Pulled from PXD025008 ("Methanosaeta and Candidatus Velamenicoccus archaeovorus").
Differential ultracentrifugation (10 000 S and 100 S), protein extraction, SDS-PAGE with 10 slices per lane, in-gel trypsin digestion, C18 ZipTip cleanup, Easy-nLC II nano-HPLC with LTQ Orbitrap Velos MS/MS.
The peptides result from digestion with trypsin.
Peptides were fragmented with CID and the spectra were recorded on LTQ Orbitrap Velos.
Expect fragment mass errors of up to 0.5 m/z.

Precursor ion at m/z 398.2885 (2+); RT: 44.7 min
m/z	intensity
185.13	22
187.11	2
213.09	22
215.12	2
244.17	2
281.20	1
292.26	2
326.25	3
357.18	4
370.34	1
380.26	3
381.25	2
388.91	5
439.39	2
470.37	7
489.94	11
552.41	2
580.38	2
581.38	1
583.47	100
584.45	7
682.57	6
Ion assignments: 244.17 -> y2+, 357.18 -> y3+, 470.37 -> y4+, 583.47 -> y5+, 682.57 -> y6+, 213.09 -> b2+, 326.25 -> b3+, 552.41 -> b5+, 185.13 -> a2+, 584.45 -> y5+ 13C
Top hit: IVILLPK
Confidence: 0.99
Also possible: none found
PTMs: none
Chemical formula: C40H74N8O8
Calculated mass: 794.5630 Da
Matched intensity: 84%
Backbone bonds with an ion: 5 of 6
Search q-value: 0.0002
Observed mass: 794.562 Da